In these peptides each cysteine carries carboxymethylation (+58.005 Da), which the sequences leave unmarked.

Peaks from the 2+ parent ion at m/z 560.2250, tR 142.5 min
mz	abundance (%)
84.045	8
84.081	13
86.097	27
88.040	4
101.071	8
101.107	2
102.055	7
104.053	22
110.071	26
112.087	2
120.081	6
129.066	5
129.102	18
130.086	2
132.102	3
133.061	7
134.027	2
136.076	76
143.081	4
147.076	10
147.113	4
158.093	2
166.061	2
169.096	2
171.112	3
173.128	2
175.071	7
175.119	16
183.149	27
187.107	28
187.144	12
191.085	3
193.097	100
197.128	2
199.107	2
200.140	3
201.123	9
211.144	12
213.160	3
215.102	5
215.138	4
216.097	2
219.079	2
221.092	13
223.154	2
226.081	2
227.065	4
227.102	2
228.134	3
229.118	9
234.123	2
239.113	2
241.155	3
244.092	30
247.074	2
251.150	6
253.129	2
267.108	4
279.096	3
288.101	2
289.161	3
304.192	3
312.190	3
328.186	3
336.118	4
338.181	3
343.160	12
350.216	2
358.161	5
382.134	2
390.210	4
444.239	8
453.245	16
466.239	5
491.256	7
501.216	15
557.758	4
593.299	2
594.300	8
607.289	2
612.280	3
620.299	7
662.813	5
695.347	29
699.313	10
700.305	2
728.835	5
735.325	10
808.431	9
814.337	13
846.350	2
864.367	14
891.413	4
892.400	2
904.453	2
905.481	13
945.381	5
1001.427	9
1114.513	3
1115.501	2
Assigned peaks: 175.119 = y1 | 338.181 = y2 | 612.280 = y4 | 699.313 = y5 | 814.337 = y6 | 945.381 = y7 | 175.071 = b2 | 158.093 = y1-17 | 288.101 = b3-18 | 147.076 = a2 | 86.097 = imm L/I | 88.040 = imm D | 104.053 = imm M | 112.087 = imm R-17 | 136.076 = imm Y
Candidates, best first: {"SSMDSCLYR": "near certain, 99%"}
Modifications: only the fixed ones | Theoretical neutral mass: 1118.4372 Da | Mass error: -1.6 ppm | Intensity explained: 24% | Backbone bonds with an ion: 6 of 8 | Measured neutral mass: 1118.435 Da | Residues whose order the peaks leave open: C6-L7
Likely also present: DVPLTQYQR [z=2] - 215.102 = b2 | 466.239 = y3 | 594.300 = y4 | 695.347 = y5 | 808.431 = y6 | 905.481 = y7

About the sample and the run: Organisms in this study: Callithrix jacchus and Mus musculus. Experimental condition: health: normal; time: adult; extract: postsynaptic density fraction. The peptides result from digestion with trypsin. The peptide ions were fragmented by HCD; the mass spectrometer was Q Exactive HF-X.